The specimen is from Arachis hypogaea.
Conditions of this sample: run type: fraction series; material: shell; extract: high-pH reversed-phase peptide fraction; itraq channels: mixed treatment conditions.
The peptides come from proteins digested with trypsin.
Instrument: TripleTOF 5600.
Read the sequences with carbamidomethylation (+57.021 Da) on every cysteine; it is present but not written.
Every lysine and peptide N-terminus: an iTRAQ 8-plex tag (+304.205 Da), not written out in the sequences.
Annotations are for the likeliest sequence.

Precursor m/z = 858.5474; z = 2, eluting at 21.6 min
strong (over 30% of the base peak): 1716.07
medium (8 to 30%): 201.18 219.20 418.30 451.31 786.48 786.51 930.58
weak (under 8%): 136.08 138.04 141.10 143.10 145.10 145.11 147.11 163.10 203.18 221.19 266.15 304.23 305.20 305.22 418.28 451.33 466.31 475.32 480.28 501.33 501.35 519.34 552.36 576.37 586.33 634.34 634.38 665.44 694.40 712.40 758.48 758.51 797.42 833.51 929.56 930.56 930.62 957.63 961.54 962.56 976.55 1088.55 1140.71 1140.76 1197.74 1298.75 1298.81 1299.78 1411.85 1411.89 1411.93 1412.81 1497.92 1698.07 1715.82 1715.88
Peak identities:
266.15	internal PPA
418.30	b1
451.31	y1
501.33	b2-H2O
519.34	b2
552.36	y2
576.37	b3
665.44	y3
786.51	b5
930.58	y6
1140.71	y8
1197.74	y9
1298.81	y10
Match: LTGPIPPAITK
Certainty: 99%
Next best: none found
Calculated monoisotopic mass: 1715.0807 Da; Mass error: -0.2 ppm; Matched intensity: 23%; Backbone bonds with an ion: 7 of 10; Observed mass: 1715.080 Da; Residues the ladder does not order: P4-I5, P6-A8